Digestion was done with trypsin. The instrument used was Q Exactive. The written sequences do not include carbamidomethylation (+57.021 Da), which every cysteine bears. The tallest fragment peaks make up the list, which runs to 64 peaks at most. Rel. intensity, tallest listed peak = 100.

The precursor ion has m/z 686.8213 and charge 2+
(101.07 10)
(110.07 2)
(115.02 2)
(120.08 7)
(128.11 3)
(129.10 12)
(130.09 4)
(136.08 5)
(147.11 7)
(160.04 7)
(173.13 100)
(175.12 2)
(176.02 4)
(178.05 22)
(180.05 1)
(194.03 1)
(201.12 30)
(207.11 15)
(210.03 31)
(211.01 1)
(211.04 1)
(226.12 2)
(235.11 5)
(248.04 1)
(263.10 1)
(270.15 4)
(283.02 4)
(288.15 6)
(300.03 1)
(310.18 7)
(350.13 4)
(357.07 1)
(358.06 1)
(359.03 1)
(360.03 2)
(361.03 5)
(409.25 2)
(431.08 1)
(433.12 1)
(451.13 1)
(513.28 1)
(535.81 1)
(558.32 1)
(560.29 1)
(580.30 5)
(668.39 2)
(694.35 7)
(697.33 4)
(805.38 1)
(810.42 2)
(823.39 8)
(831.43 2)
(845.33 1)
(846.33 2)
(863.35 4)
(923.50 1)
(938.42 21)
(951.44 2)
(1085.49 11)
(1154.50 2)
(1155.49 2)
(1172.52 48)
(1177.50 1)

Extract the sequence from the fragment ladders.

The 2+ precursor ion, m/z 686.8213, has neutral mass 1371.628 Da.

Stepping through the y ions from the C-terminus, beginning from water plus a proton (19.018):
y1 147.11: +128.09 = K
y2 310.18: +163.07 = Y
y3 409.25: +99.07 = V
y5 580.30: +171.05 = a mass that would fit G + N
y6 694.35: +114.05 = N
y7 823.39: +129.04 = E
y8 938.42: +115.03 = D
y9 1085.49: +147.07 = F
y10 1172.52: +87.03 = S
From the last y ion to the intact peptide (MH+): 200.12 = a mass that would fit L/I + S, or T + V

With a proton (1.007) as the starting point, the b ladder from the N-terminus reads:
b2 201.12: +200.11 = a mass that would fit L/I + S, or T + V
b3 288.15: +87.03 = S

Reading, N- to C-terminus: <200.11>SFDEN<171.05>VYK (unresolved stretches are given as masses).

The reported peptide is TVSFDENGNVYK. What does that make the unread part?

200.11 = TV (calculated 200.116)
171.05 = GN (calculated 171.064)
The peptide's calculated mass is 1371.631 Da.

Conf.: confident
Ion assignments: 120.08: imm. F, 129.10: y1-H2O, 130.09: y1-NH3, 136.08: imm. Y, 147.11: y1, 173.13: a2, 201.12: b2, 207.11: internal-SF-CO, 235.11: internal-SF, 263.10: internal-FD, 270.15: b3-H2O, 288.15: b3, 310.18: y2, 350.13: internal-SFD, 409.25: y3, 580.30: y5, 694.35: y6, 805.38: y7-H2O, 823.39: y7, 938.42: y8, 1085.49: y9, 1154.50: y10-H2O, 1155.49: y10-NH3, 1172.52: y10